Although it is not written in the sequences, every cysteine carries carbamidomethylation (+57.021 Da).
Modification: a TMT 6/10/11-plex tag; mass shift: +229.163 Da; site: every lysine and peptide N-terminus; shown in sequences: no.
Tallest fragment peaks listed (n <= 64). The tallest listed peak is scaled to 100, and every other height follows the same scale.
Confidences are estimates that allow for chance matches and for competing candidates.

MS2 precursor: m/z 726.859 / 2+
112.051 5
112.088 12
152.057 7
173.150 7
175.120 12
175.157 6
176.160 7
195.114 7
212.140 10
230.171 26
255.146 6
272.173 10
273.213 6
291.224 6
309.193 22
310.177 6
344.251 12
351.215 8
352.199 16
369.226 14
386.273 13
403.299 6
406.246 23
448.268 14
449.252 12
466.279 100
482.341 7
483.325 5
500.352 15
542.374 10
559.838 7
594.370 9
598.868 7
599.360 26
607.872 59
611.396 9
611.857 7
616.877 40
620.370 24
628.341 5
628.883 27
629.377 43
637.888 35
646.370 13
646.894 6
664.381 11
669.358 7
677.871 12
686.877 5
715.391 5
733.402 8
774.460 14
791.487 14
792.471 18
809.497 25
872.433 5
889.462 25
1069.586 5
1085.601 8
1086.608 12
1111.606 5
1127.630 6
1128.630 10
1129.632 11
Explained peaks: 175.12 [y(1) +R]; 272.17 [y(2) +P]; 369.23 [y(3) +P]; 466.28 [y(4) +P]; 386.27 [b(1) +R]; 542.37 [b(2) +R]; 255.15 [y(2)-NH3]; 351.22 [y(3)-H2O]; 352.20 [y(3)-NH3]; 448.27 [y(4)-H2O]; 449.25 [y(4)-NH3]; 646.37 [y(6)-H3PO4]; 611.40 [b(3)-H3PO4]; 889.46 [b(5)-H3PO4]; 677.87 [precursor-H3PO4++]; 112.09 [imm. R-NH3]; 230.17 [cleaved tag]
Candidates:
  RRS[+79.9663]PT[+79.9663]PPPR, probability 99%
Modified residues: phosphorylation on S3 and phosphorylation on T5
Intensity explained: 33%
Backbone bonds with an ion: 6 of 8
Taxon: Mus musculus
Observed mass: 1451.703 Da
Residues whose order the peaks leave open: S3-T5

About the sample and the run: The sample was prepared from Mus musculus. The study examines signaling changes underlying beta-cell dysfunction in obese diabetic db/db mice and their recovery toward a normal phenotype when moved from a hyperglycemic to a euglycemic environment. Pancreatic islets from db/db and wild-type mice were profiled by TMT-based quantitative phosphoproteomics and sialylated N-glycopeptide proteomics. Recorded for this sample: strain: C57BL/6J; material: pancreatic islets.